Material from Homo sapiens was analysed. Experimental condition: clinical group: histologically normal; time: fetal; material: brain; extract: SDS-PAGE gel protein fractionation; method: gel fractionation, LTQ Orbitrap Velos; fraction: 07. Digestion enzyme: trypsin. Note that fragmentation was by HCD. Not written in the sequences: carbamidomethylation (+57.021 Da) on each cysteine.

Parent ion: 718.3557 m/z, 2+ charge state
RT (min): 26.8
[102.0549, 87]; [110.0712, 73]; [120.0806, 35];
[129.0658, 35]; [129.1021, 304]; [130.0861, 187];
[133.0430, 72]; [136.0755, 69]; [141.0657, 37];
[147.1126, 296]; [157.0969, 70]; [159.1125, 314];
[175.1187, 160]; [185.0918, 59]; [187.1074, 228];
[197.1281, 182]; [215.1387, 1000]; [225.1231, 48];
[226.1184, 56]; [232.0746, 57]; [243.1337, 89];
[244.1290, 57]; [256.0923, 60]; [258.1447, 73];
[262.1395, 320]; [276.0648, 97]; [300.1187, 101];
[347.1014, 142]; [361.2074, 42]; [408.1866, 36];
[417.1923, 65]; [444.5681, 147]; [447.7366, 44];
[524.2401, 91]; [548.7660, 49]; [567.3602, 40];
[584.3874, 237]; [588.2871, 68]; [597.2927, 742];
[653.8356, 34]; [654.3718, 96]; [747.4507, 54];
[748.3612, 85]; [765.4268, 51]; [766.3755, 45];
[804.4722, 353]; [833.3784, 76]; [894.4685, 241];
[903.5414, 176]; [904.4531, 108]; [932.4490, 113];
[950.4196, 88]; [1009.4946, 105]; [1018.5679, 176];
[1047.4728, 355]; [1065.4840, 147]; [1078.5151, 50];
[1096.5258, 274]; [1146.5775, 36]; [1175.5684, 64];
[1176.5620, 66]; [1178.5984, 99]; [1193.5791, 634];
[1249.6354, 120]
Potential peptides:
1. ELPSDERFTVDK: 99%
Mods: none
Chemical formula: C62H98N16O23
Calculated mass: 1434.6991 Da
Mass error: -1.5 ppm
Explained intensity: 55%
Organism: Homo sapiens
Measured neutral mass: 1434.697 Da
Stretches of unproven order: R7-T9
Fragment ions:
147.1126 y1
262.1395 y2
361.2074 y3
765.4268 y6
894.4685 y7
447.7366 y7 2+
1009.4946 y8
1096.5258 y9
548.7660 y9 2+
1193.5791 y10
597.2927 y10 2+
653.8356 y11 2+
243.1337 b2
129.1021 y1-H2O
130.0861 y1-NH3
244.1290 y2-H2O
1078.5151 y9-H2O
1175.5684 y10-H2O
1176.5620 y10-NH3
588.2871 y10-H2O 2+
225.1231 b2-H2O
524.2401 b5-H2O
102.0549 a1
215.1387 a2
157.0969 internal PS-CO
185.0918 internal PS
300.1187 internal PSD
120.0806 imm. F